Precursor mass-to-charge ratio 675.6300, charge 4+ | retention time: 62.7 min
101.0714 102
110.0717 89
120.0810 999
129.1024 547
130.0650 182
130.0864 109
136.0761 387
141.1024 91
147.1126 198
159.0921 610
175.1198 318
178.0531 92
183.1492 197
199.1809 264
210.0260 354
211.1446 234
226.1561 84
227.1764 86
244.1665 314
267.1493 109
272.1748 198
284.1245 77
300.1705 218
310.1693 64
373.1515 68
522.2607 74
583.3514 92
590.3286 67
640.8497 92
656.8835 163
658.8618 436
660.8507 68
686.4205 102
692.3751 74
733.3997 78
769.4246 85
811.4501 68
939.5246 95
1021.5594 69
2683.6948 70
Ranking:
* QKPADPLIWLADWLLKNNPNKPK	fairly confident
Modifications: none
Chemical formula: C127H199N33O32
Calculated mass: 2698.4959 Da
Precursor mass error: -1.8 ppm
Explained intensity: 48%
Bonds covered: 6 of 22
Order not fixed by the main ion series: Q1-L10, A11-L15, P19-K21
Peak annotations:
a1	101.0714
b2-H2O++	120.0810
y1-H2O	129.1024
y1-NH3	130.0864
y1	147.1126
imm. W	159.0921
y2-H2O	226.1561
y2	244.1665
internal PAD	284.1245
b6-H2O++	310.1693
internal ADW	373.1515
b5-H2O	522.2607
y5	583.3514
b7-NH3	733.3997
y13++	769.4246
y7	811.4501
y8	939.5246

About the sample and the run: Sample organism: Homo sapiens. Conditions of this sample: material: ejaculated spermatozoa. Peptides were generated by digestion with trypsin. The fragmentation method was HCD.